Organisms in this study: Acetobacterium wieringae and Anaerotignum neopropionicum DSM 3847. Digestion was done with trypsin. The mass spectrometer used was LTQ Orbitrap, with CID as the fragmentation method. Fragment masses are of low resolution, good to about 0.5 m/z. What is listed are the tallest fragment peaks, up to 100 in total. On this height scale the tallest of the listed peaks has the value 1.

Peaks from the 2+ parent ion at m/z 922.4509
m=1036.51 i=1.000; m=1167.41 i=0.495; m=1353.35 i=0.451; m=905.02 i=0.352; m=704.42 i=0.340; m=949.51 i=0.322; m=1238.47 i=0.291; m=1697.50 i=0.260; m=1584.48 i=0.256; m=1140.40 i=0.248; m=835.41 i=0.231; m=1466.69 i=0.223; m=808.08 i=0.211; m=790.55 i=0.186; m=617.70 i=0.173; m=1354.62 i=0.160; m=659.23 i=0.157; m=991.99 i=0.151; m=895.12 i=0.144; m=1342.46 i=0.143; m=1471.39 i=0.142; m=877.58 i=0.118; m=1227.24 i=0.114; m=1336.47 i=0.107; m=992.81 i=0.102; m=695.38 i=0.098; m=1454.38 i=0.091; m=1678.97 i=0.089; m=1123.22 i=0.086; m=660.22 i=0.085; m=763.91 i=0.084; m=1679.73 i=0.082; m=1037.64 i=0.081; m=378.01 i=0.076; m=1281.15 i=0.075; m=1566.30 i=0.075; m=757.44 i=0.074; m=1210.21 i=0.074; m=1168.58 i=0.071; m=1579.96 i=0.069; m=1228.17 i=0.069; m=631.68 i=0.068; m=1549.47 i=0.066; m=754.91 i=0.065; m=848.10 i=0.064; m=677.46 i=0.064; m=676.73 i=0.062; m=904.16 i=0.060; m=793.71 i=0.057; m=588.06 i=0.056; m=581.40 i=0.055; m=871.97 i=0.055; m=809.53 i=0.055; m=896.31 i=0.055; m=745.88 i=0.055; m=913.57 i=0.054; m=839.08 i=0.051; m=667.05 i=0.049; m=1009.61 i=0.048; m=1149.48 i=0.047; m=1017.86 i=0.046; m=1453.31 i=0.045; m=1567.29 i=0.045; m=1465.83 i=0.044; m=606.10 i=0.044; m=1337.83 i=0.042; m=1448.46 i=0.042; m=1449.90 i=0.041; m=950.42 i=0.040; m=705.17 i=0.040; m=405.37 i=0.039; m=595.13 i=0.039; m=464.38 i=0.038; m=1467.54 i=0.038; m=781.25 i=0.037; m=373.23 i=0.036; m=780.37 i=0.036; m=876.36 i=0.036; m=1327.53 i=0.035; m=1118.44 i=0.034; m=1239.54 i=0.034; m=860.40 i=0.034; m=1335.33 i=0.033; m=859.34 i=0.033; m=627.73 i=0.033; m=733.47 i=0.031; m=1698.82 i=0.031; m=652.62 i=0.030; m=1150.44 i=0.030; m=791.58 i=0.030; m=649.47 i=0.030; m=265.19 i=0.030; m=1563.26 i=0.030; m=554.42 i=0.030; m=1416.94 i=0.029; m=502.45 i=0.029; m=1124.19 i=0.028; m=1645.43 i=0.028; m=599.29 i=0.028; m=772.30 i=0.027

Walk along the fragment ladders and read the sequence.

Neutral precursor mass: 1842.887 Da, from m/z 922.4509 at charge 2+.

For the y series, read from the C-terminus and start from water plus a proton (19.018):
y(n) 373.23: +354.21 = a gap that this step does not resolve
y(n) 704.42: +331.19 = a gap that this step does not resolve
y(n) 835.41: +130.99 = M
y(n) 949.51: +114.10 = N
y(n) 1036.51: +87.00 = S
y(n) 1167.41: +130.90 = M
y(n) 1238.47: +71.06 = A
y(n) 1353.35: +114.88 = D
y(n) 1466.69: +113.34 = L/I
How far from the last y ion to MH+? 377.20 = a gap that this step does not resolve

b-ion series, N-terminus onward, starting at 1.007 (a proton):
b2 265.19: +264.18 = tentatively T + Y, order unknown
b3 378.01: +112.82 = L/I
b5 606.10: +228.09 = tentatively D + L/I, or E + V, or M + P, or N + N, order unknown
b7 808.08: +201.98 = tentatively A + M, or D + S, or T + T, order unknown
b8 895.12: +87.04 = S
b10 1140.40: +245.28 = tentatively M + N, order unknown
b11 1227.24: +86.84 = S
b12 1342.46: +115.22 = D
b13 1471.39: +128.93 = E
b14 1584.48: +113.09 = L/I
b15 1697.50: +113.02 = L/I
Step from the last b ion to MH+ less water: 128.38 = K/Q

Reading, N- to C-terminus: <264.18>LLDAMSNMSDELL(K/Q) (unresolved stretches are given as masses). Any L could be I.

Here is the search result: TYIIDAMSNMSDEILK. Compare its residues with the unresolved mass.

264.18: TY, 264.111 by calculation
Peptide mass: 1842.874 Da (calculated).

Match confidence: 99%
Fragment annotation: 1036.51 y9, 1167.41 y10, 1353.35 y12, 704.42 y6, 949.51 y8, 1238.47 y11, 1697.50 b15, 1584.48 b14, 1140.40 b10, 835.41 y7, 1466.69 y13, 808.08 b7, 790.55 y14 2+, 659.23 b6-H2O, 895.12 b8, 1342.46 b12, 1471.39 b13, 1227.24 b11, 1336.47 y12-NH3, 1454.38 b13-NH3, 1123.22 b10-NH3, 660.22 b6-H2O M+1, 1037.64 y9 M+1, 378.01 b3, 1168.58 y10 M+1, 1228.17 b11 M+1, 588.06 b5-H2O, 871.97 y15 2+, 896.31 b8 M+1, 1149.48 y10-H2O, 606.10 b5, 950.42 y8 M+1, 1467.54 y13 M+1, 373.23 y3, 780.37 a7, 1239.54 y11 M+1, 265.19 b2, 1124.19 b10-NH3 M+1, 599.29 y5-H2O